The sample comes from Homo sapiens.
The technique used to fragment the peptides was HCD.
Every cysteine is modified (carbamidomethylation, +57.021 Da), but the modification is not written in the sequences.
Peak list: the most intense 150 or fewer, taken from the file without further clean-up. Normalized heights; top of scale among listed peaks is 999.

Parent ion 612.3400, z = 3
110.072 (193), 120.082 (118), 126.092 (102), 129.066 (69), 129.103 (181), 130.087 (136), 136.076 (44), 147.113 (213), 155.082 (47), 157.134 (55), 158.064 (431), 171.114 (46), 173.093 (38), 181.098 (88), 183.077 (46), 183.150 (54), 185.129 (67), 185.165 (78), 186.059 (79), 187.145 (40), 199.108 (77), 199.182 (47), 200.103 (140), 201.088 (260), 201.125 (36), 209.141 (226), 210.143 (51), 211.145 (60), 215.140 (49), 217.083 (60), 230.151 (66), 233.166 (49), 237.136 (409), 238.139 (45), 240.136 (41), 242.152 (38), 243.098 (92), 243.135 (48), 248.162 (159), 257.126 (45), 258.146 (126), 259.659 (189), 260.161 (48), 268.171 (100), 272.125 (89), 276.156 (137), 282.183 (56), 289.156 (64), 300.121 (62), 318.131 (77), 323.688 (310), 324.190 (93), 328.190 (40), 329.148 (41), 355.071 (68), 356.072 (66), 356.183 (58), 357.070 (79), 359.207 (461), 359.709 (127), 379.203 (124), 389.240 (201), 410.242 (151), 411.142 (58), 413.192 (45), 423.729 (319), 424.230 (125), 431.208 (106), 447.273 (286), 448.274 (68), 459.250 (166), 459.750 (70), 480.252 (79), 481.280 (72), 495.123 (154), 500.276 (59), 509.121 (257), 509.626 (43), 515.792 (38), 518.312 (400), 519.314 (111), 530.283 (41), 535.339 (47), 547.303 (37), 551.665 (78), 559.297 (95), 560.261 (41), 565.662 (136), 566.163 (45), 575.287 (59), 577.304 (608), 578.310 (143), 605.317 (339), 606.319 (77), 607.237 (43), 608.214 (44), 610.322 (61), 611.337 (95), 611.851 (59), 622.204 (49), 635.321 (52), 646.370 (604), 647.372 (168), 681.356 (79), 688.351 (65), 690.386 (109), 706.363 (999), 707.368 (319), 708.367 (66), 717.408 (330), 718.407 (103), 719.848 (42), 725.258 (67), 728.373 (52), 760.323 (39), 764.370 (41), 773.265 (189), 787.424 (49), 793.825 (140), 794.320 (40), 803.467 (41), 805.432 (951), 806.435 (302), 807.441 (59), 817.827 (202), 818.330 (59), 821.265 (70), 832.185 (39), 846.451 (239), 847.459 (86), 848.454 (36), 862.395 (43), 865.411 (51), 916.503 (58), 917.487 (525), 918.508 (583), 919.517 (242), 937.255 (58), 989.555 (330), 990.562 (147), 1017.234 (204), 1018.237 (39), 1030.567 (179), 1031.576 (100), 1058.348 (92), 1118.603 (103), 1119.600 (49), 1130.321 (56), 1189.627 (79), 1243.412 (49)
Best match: HVPLAQAQ(deam)ALVTSELEK (firm, 99%)
PTMs: deamidation on Q8; Theoretical neutral mass: 1833.9836 Da; Precursor error: +7.9 ppm; Intensity explained: 62%; Backbone bonds with an ion: 13 of 16; From protein: Protein FAM136A (FAM136A, Q96C01); Location: 58-74; Taxon: Homo sapiens; Order not shown by the fragments: H1-V2, P3-L4, S13-E14
Assignments: 147.113: y1, 276.156: y2, 389.240: y3, 605.317: y5, 706.363: y6, 805.432: y7, 989.555: y9, 1118.603: y10, 1189.627: y11, 237.136: b2, 447.273: b4, 518.312: b5, 259.659: b5++, 646.370: b6, 323.688: b6++, 717.408: b7, 359.207: b7++, 846.451: b8, 423.729: b8++, 917.487: b9, 459.250: b9++, 1030.567: b10, 515.792: b10++, 129.103: y1-H2O, 130.087: y1-NH3, 258.146: y2-H2O, 500.276: y4-H2O, 688.351: y6-H2O, 787.424: y7-H2O, 209.141: a2, 157.134: int LA-CO, 173.093: int AQ(deam)-CO, 183.150: int PL-CO, 185.129: int LA, 200.103: int AQ, 201.088: int AQ(deam), 201.125: int VT, 211.145: int PL, 215.140: int EL-CO, 217.083: int SE, 243.135: int EL, 272.125: int AQ(deam)A, 282.183: int PLA, 300.121: int TSE-H2O, 318.131: int TSE, 329.148: int QAQ(deam), 410.242: int PLAQ, 481.280: int PLAQA, 610.322: int PLAQAQ(deam), 110.072: Imm-H, 210.143: a2 iso1, 238.139: b2 iso1, 260.161: b5++ iso1, 324.190: b6++ iso1, 359.709: b7++ iso1, 424.230: b8++ iso1, 448.274: b4 iso1, 459.750: b9++ iso1, 519.314: b5 iso1, 606.319: y5 iso1, 647.372: b6 iso1, 707.368: y6 iso1, 708.367: y6 iso2, 718.407: b7 iso1, 806.435: y7 iso1, 807.441: y7 iso2, 847.459: b8 iso1, 990.562: y9 iso1, 1031.576: b10 iso1, 1119.600: y10 iso1